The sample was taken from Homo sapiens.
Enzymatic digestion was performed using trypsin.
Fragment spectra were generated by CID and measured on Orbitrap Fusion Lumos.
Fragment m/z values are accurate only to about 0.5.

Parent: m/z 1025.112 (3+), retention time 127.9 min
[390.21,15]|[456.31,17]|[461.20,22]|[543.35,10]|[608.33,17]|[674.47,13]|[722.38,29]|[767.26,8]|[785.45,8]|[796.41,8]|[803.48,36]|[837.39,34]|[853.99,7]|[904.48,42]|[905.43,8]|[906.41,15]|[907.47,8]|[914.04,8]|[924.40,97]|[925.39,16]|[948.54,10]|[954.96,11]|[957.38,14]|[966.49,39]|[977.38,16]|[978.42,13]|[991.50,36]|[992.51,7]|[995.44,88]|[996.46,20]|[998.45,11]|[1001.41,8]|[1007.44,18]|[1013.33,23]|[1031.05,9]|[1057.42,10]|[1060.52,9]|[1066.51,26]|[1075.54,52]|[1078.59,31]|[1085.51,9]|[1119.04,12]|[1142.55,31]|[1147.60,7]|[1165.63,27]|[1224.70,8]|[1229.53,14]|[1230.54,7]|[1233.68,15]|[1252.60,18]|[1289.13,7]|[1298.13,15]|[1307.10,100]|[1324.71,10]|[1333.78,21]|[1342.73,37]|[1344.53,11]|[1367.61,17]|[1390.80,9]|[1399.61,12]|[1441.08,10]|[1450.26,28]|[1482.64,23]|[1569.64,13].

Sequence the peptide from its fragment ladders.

Neutral mass 3072.314 Da (precursor m/z 1025.112, 3+).

y ladder as read from the C-terminus, with water plus a proton (19.018) as the base:
y 390.21: +371.19 = an unassigned stretch
y 461.20: +70.99 = A
y 608.33: +147.13 = F
y 722.38: +114.05 = N
y 837.39: +115.01 = D
y 924.40: +87.01 = S
y 995.44: +71.04 = A
y 1142.55: +147.11 = F
y 1229.53: +86.98 = S
y 1344.53: +115.00 = D
Remaining mass between the last y ion and MH+: 1728.79 = an unassigned stretch

Reading the b ions from the N-terminus, with a proton (1.007) as the start:
b2 456.31: +455.30 = a gap that may be E + P, or L/I + L/I, after taking off the terminal +229.16 (this step gives no order)
b3 543.35: +87.04 = S
b4 674.47: +131.12 = M
b5 803.48: +129.01 = E
b6 904.48: +101.00 = T
b7 991.50: +87.02 = S
b8 1078.59: +87.09 = S
b9 1165.63: +87.04 = S
b10 1252.60: +86.97 = S
b11 1367.61: +115.01 = D
b12 1482.64: +115.03 = D
b13 1569.64: +87.00 = S

b 1569.64 plus y 1344.53 differs from the neutral mass plus two protons by 160.16 = C(+57.02)

Together the steps give [455.30]SMETSSSSDDSC[Carbamidomethyl]DSFASDNFA[371.19], with each open stretch written as its mass.

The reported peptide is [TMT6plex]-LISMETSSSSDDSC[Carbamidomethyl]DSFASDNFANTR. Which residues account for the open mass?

[TMT6plex]-LI weighs 455.331, for the gap of 455.30.
NTR weighs 371.192, for the gap of 371.19.
The peptide's calculated mass is 3072.313 Da.

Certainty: very high
Annotated peaks: [(390.21, "y3"), (456.31, "b2"), (461.20, "y4"), (543.35, "b3"), (608.33, "y5"), (674.47, "b4"), (722.38, "y6"), (796.41, "y14^2"), (803.48, "b5"), (837.39, "y7"), (853.99, "y15^2"), (904.48, "b6"), (905.43, "b6 13C"), (906.41, "y8-18"), (907.47, "y8-18 13C"), (914.04, "b15-18^2"), (924.40, "y8"), (925.39, "y8 13C"), (954.96, "y17^2"), (957.38, "b16-18^2"), (966.49, "b16^2"), (977.38, "y9-18"), (991.50, "b7"), (992.51, "b7 13C"), (995.44, "y9"), (996.46, "y9 13C"), (998.45, "y18^2"), (1031.05, "b17-18^2"), (1060.52, "b8-18"), (1066.51, "b18-18^2"), (1075.54, "b18^2"), (1078.59, "b8"), (1085.51, "y20^2"), (1119.04, "b19^2"), (1142.55, "y10"), (1147.60, "b9-18"), (1165.63, "b9"), (1229.53, "y11"), (1230.54, "y11 13C"), (1233.68, "b21^2"), (1252.60, "b10"), (1298.13, "b22-18^2"), (1307.10, "b22^2"), (1333.78, "b23-18^2"), (1342.73, "b23^2"), (1344.53, "y12"), (1367.61, "b11"), (1390.80, "b24-18^2"), (1399.61, "b24^2"), (1441.08, "b25-18^2"), (1450.26, "b25^2"), (1482.64, "b12"), (1569.64, "b13")]